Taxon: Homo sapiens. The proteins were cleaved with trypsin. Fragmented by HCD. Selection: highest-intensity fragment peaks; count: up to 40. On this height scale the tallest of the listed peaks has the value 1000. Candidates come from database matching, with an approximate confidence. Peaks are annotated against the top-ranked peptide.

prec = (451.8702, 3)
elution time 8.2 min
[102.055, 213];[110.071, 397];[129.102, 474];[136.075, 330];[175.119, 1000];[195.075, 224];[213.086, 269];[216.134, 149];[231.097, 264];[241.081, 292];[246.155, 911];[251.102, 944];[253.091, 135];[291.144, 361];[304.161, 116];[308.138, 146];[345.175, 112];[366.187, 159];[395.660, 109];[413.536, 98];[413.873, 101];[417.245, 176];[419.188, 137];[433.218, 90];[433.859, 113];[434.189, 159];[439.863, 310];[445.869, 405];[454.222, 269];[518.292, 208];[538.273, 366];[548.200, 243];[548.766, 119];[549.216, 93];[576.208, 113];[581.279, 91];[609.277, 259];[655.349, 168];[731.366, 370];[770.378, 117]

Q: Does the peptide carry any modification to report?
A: No modification to report.

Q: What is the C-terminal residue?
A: The residue is arginine (R).

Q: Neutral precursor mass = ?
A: 1352.589 Da. Working: subtract the proton mass 1.00728 from the m/z, then multiply by 3.

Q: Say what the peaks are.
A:
- 175.12: y(1)+
- 304.16: y(2)+
- 417.25: y(3)+
- 518.29: y(4)+
- 655.35: y(5)+
- 770.38: y(6)+
- 454.22: y(7)++
- 241.08: b(2)-H2O+
- 102.06: a(1)+
- 231.10: a(2)+
- 445.87: precursor-H2O+++
- 110.07: immonium H

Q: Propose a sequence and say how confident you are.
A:
  EESTHDHTIER | high, 99%

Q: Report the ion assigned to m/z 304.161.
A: At m/z 304.161 the ion is y(2)+, which denotes the last 2 residues (ER), charge 1+.